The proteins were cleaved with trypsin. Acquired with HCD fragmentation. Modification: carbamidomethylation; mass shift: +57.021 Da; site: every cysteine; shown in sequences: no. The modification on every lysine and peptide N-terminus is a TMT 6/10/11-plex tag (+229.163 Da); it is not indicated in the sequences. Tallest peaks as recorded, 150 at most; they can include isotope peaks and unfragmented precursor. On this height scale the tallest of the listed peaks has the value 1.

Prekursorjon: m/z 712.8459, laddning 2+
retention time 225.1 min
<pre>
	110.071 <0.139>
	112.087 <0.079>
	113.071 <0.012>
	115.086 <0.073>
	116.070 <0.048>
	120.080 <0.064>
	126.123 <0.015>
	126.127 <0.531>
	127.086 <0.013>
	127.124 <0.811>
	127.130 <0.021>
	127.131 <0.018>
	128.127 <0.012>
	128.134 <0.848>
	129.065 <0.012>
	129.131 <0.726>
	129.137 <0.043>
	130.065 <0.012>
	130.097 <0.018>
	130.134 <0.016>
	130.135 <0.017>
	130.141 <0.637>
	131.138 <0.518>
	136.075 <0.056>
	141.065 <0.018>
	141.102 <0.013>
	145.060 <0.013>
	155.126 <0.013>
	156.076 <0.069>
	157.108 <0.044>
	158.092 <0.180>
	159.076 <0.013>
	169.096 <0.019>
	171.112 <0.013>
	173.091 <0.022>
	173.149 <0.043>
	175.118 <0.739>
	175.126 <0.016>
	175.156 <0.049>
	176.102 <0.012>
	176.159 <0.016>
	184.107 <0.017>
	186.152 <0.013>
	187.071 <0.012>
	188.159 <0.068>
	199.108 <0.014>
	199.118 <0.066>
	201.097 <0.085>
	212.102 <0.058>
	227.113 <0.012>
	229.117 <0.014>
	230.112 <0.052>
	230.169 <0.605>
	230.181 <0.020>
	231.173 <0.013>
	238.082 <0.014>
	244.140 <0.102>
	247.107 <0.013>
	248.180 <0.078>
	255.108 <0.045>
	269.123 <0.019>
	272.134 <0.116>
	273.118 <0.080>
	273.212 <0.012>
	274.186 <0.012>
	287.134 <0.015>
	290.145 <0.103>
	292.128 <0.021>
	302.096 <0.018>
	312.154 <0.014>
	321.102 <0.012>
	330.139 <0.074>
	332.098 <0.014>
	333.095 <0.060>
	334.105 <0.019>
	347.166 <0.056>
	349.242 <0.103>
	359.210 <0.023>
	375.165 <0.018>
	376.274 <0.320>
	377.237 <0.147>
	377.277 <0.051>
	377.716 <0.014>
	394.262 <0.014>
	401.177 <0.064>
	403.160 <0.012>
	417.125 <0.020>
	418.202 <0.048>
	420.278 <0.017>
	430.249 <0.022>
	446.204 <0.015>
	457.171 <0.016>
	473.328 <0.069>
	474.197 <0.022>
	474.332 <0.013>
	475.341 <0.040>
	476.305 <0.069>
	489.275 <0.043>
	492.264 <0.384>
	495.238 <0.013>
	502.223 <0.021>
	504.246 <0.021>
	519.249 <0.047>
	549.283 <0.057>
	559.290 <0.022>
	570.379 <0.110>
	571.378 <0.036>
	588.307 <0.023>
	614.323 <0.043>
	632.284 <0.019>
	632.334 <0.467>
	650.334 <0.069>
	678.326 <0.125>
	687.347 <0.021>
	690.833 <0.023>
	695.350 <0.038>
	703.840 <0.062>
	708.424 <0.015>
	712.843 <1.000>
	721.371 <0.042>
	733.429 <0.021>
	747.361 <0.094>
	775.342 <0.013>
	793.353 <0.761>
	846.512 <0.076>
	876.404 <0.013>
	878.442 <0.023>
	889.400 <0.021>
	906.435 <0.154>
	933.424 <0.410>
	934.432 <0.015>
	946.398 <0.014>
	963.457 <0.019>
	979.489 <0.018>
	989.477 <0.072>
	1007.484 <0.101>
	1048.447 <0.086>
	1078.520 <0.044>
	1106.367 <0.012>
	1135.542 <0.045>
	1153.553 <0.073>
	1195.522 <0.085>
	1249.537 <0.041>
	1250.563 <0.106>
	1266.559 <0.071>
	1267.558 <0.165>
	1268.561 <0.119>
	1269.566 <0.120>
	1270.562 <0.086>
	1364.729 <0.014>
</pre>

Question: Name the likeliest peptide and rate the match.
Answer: FDGEDLTAGDR, firm

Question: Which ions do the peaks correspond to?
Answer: 175.12 y1, 290.15 y2, 347.17 y3, 418.20 y4, 519.25 y5, 632.33 y6, 747.36 y7, 876.40 y8, 933.42 y9, 1048.45 y10, 377.24 b1, 492.26 b2, 549.28 b3, 678.33 b4, 793.35 b5, 906.44 b6, 1007.48 b7, 1078.52 b8, 1135.54 b9, 1250.56 b10, 157.11 y1-H2O, 158.09 y1-NH3, 272.13 y2-H2O, 273.12 y2-NH3, 330.14 y3-NH3, 401.18 y4-NH3, 502.22 y5-NH3, 614.32 y6-H2O, 775.34 b5-H2O, 989.48 b7-H2O, 349.24 a1, 650.33 a4, 878.44 a6, 979.49 a7, 703.84 precursor-H2O²⁺, 712.84 precursor²⁺, 129.07 internal AG, 159.08 internal GE-CO, 173.09 internal TA, 187.07 internal GE, 212.10 internal TAG-H2O, 229.12 internal DL, 230.11 internal TAG, 302.10 internal DGE, 417.13 internal DGED, 112.09 imm R-NH3, 120.08 imm F, 230.17 tag ion, 126.12 reporter ion, 126.13 reporter ion, 127.12 reporter ion, 127.13 reporter ion, 127.13 reporter ion, 128.13 reporter ion, 128.13 reporter ion, 129.13 reporter ion, 129.14 reporter ion, 130.13 reporter ion, 130.14 reporter ion, 130.14 reporter ion, 131.14 reporter ion, 231.17 tag ion 13C, 934.43 y9 13C

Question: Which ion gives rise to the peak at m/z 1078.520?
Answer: The ion b8 accounts for m/z 1078.520: the first 8 residues (FDGEDLTA), charge 1+.

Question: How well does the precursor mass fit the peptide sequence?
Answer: Since the calculated m/z is 712.8464, the error works out to -0.7 ppm.